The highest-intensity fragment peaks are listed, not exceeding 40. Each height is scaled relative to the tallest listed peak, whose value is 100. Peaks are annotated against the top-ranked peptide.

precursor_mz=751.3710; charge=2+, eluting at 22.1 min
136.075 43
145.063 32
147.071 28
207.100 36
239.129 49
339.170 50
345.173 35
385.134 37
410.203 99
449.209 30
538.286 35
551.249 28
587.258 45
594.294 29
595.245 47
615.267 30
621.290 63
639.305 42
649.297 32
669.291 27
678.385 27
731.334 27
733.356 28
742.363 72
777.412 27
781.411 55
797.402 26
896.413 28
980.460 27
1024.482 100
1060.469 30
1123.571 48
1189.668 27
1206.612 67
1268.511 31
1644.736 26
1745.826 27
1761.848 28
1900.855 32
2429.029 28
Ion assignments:
* 207.100 = y2 +TS
* 339.170 = b3 +(pyro)-QNI
* 410.203 = b4 +A
* 781.411 = b7 +KGW
* 1024.482 = b9 +QD
* 1123.571 = b10 +V
* 1206.612 = b11-H2O
* 639.305 = b12-H2O++
* 742.363 = p-H2O++
Sequence: (pyro)-QNIAKGWQDVTATS (confidence 99%)
Elemental formula: C65H100N18O23 | Theoretical neutral mass: 1500.7209 Da | Share of listed intensity explained: 36% | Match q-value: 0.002 | Protein: Tumor protein D52 (TPD52, P55327) | Protein positions: 121-134 | Taxon: Homo sapiens

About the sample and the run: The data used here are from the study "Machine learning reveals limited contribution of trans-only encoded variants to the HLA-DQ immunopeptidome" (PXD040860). Sample source (organism): Homo sapiens. Recorded for this sample: run type: fraction series; strain: IHW09061; material: HLA-homozygous B lymphoblastoid cells; medium: RPMI with 15% fetal bovine serum and sodium pyruvate; extract: HLA-DQ-bound peptides (SPVL3 antibody affinity eluate); fraction: RP-HPLC fraction 21. The peptides were measured without protease digestion. The instrument used was TripleTOF 5600.